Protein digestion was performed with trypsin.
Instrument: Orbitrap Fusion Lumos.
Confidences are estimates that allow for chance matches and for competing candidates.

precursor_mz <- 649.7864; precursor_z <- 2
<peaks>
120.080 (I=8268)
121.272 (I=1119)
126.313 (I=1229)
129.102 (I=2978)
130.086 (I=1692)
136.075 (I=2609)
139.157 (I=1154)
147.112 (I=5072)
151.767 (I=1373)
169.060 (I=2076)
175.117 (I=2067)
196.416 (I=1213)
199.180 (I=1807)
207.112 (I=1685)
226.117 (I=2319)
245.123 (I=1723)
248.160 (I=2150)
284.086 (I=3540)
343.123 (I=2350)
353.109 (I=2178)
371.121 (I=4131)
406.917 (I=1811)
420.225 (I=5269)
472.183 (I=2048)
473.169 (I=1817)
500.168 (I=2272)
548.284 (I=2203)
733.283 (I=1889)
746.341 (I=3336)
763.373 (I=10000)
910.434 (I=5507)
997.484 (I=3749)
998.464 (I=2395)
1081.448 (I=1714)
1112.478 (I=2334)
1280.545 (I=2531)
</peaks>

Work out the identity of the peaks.
y1 147.112 | y3 420.225 | y4 548.284 | y6 763.373 | y7 910.434 | y1-18 129.102 | y1-17 130.086 | y6-17 746.341 | b2-18 169.060 | b3-18 284.086 | b4-18 371.121 | b7-18 733.283 | immonium F 120.080

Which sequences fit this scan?
* EGDSFNTQC(cam)LK | 99%

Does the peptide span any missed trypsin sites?
Missed cleavages: none.

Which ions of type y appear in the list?
y1, y3, y4, y6 and y7.